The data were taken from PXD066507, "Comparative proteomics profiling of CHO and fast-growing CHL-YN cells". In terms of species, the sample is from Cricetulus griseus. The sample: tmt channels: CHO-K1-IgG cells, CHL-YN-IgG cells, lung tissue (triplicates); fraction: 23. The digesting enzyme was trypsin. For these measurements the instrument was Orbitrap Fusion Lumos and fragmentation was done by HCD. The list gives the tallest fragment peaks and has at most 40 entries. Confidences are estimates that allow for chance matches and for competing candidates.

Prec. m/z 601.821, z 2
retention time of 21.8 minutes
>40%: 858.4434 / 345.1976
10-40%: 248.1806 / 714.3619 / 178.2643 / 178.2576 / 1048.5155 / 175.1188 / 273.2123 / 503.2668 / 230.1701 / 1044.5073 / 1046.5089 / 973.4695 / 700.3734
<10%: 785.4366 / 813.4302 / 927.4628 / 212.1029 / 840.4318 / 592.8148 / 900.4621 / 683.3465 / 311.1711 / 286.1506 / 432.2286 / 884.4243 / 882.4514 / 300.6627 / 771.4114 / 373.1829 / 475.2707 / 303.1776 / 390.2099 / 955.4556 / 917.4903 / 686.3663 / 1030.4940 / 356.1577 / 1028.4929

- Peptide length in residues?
  Residue count: 9.

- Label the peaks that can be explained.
  175.1188  y1 +R
303.1776  y2 +Q
390.2099  y3 +S
700.3734  y6 +PNV
771.4114  y7 +A
858.4434  y8 +S
345.1976  b1 +[TMT6plex]-N[Deamidated]
432.2286  b2 +S
503.2668  b3 +A
714.3619  b5 +PN
813.4302  b6 +V
900.4621  b7 +S
286.1506  y2-NH3
373.1829  y3-NH3
683.3465  y6-NH3
840.4318  y8-H2O
882.4514  b7-H2O
475.2707  a3
686.3663  a5
785.4366  a6
592.8148  prec-H2O++
212.1029  int(PN)
311.1711  int(PNV)
230.1701  whole tag

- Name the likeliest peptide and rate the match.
  - [TMT6plex]-N[Deamidated]SAPNVSQR | 99%

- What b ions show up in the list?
  b1, b2, b3, b5, b6 and b7.

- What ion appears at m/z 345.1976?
  The signal at m/z 345.1976 is annotated b1: the first residue (N), charge 1+.

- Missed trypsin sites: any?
  It has none.

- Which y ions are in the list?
  y1, y2, y3, y6, y7 and y8.